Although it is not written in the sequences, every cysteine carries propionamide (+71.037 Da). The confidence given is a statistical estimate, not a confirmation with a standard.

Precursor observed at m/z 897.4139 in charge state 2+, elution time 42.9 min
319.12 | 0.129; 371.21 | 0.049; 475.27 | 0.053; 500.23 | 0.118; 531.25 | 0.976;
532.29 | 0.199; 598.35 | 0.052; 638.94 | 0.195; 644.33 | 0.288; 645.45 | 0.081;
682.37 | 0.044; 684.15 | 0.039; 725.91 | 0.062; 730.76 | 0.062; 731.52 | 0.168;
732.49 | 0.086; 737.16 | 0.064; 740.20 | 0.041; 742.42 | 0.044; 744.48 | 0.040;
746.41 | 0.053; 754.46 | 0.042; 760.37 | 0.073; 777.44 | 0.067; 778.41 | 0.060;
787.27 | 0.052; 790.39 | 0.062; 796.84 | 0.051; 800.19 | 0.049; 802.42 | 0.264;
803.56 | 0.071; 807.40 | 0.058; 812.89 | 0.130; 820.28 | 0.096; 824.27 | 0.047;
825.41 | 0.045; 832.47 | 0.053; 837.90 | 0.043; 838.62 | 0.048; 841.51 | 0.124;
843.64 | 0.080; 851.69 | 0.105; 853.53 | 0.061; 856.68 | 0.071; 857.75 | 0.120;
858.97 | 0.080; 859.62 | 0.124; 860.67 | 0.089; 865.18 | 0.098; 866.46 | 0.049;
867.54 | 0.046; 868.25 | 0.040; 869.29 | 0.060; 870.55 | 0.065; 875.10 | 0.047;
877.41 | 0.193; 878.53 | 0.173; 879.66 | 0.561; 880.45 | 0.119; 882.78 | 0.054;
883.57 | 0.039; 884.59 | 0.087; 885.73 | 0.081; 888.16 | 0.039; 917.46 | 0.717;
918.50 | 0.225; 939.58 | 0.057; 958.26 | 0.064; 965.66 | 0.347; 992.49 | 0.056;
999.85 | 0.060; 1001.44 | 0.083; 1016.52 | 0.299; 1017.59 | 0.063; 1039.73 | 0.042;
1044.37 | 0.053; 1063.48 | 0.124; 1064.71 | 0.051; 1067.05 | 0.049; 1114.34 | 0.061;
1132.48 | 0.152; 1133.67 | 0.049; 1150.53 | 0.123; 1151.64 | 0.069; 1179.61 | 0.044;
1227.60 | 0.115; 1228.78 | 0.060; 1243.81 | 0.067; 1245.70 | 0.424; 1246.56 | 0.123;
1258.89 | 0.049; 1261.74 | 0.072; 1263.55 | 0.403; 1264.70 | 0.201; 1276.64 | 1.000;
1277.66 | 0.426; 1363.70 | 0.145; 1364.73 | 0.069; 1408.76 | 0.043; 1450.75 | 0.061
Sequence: VDESSPYVDASLPDGSR [99%]
Mods: none | Monoisotopic mass: 1792.8115 Da | Error: +1.0 ppm | Intensity explained: 57% | Cleavages seen: 12 of 16 | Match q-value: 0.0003 | Precursor neutral mass: 1792.813 Da
Fragment assignments: y3 (319.12) | b5-H2O (500.23) | y5 (531.25) | y5 M+1 (532.29) | y12^2 (638.94) | y6 (644.33) | y6 M+1 (645.45) | y13^2 (682.37) | y14^2 (725.91) | y7 (731.52) | y7 M+1 (732.49) | b7-H2O (760.37) | y15^2 (790.39) | y8 (802.42) | y8 M+1 (803.56) | b8 (877.41) | y9 (917.46) | y9 M+1 (918.50) | b9 (992.49) | y10 (1016.52) | y10 M+1 (1017.59) | b10 (1063.48) | b11-H2O (1132.48) | b11-H2O M+1 (1133.67) | b11 (1150.53) | b11 M+1 (1151.64) | y11 (1179.61) | b12 (1263.55) | b12 M+1 (1264.70) | y12 (1276.64) | y12 M+1 (1277.66) | y13 (1363.70) | y13 M+1 (1364.73) | y14 (1450.75)

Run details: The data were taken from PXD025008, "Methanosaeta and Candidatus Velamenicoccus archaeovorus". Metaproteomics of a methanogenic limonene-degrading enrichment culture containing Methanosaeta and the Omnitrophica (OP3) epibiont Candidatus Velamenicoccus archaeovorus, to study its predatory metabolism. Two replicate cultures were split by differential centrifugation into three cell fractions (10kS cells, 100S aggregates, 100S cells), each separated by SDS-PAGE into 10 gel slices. Recorded for this sample: run type: fraction series; organism: Methanosaeta and Candidatus Velamenicoccus archaeovorus (enrichment culture); material: cells; medium: methanogenic medium with limonene as carbon source; fraction: gel slice 02. Cleaved with trypsin. Instrument: LTQ Orbitrap Velos; fragmentation: CID. Low-resolution MS/MS; allow 0.5 m/z on fragment masses.